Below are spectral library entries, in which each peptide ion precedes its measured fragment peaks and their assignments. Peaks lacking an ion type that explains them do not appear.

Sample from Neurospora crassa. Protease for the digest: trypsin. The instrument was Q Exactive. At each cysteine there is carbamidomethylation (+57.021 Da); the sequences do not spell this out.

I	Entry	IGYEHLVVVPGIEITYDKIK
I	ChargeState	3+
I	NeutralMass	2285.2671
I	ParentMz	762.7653
110.072 | 0.454 = Imm-H
129.103 | 0.837 = y1-H2O
130.087 | 0.216 = y1-NH3
136.076 | 0.531 = Imm-Y
147.113 | 0.404 = y1
155.082 | 0.727 = int. PG
215.140 | 0.269 = int. IT
243.134 | 0.217 = int. IE
244.130 | 0.273 = int. DK
260.198 | 0.231 = y2
268.167 | 0.328 = int. PGI
380.146 | 0.203 = int. TYD
388.292 | 0.265 = y3
397.210 | 0.543 = int. PGIE
600.279 | 0.411 = b5
638.860 | 0.225 = y11++
666.381 | 0.278 = y5
685.369 | 0.217 = a6
713.364 | 0.656 = b6
767.432 | 0.618 = y6
784.432 | 0.199 = a7
812.431 | 0.934 = b7
880.514 | 0.421 = y7
911.501 | 1.000 = b8
1009.557 | 0.375 = y8
1010.570 | 0.739 = b9
1179.663 | 0.213 = y10
1276.717 | 0.310 = y11
$$$$
Conf.: very strong

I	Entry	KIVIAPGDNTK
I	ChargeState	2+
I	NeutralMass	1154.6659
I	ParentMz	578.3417
101.108 | 0.066 = a1
129.103 | 1.000 = y1-H2O
147.113 | 0.080 = y1
242.187 | 0.063 = b2
270.109 | 0.070 = int. PGD
362.205 | 0.104 = y3
384.152 | 0.090 = int. PGDN
534.248 | 0.058 = y5
613.295 | 0.098 = y6-H2O
614.283 | 0.089 = y6-NH3
631.306 | 0.739 = y6
702.344 | 0.290 = y7
815.432 | 0.098 = y8
914.494 | 0.145 = y9
$$$$
Conf.: very strong